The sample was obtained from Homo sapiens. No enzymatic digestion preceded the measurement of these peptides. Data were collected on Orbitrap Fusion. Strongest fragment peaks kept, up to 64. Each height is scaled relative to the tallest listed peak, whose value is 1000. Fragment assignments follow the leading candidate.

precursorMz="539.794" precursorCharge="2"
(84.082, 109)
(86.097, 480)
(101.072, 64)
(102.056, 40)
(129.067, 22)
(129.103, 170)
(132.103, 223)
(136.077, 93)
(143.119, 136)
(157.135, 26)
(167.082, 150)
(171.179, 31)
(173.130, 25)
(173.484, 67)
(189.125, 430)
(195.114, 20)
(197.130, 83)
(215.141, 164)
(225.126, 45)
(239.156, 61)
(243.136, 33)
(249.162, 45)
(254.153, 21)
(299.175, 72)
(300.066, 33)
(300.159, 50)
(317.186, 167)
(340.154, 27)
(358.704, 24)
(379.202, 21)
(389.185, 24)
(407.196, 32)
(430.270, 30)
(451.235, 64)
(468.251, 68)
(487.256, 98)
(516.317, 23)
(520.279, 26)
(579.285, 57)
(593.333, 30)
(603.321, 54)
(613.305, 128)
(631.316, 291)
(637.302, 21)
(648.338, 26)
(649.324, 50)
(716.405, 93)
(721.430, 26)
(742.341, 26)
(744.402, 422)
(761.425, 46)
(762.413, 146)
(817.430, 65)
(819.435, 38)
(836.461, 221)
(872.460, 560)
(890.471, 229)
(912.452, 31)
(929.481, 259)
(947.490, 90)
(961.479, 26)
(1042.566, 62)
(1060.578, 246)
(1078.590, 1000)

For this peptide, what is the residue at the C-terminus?
Leucine or isoleucine (L/I).

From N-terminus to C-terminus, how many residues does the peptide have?
Number of residues: 9.

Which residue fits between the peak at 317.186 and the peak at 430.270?
The spacing comes out at 113.084. That corresponds to leucine or isoleucine (L/I), residue mass 113.084.

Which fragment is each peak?
y1 = 132.103, y2 = 189.125, y3 = 317.186, y4 = 430.270, y5 = 593.333, y6 = 721.430, y7 = 836.461, b2 = 243.136, b5 = 649.324, b6 = 762.413, b7 = 890.471, b8 = 947.490, y3-H2O = 299.175, y3-NH3 = 300.159, y7-NH3 = 819.435, b2-H2O = 225.126, b3-H2O = 340.154, b4-H2O = 468.251, b5-H2O = 631.316, b6-H2O = 744.402, b7-H2O = 872.460, b8-H2O = 929.481, a1 = 102.056, a2 = 215.141, parent = 1078.590, internal DKY = 407.196, internal LDKY = 520.279, Imm-K-NH3 = 84.082, Imm-L/I = 86.097, Imm-Q = 101.072, Imm-Y = 136.077

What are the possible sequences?
ELDKYIQGL
Confidence: confident
Other candidates: none in contention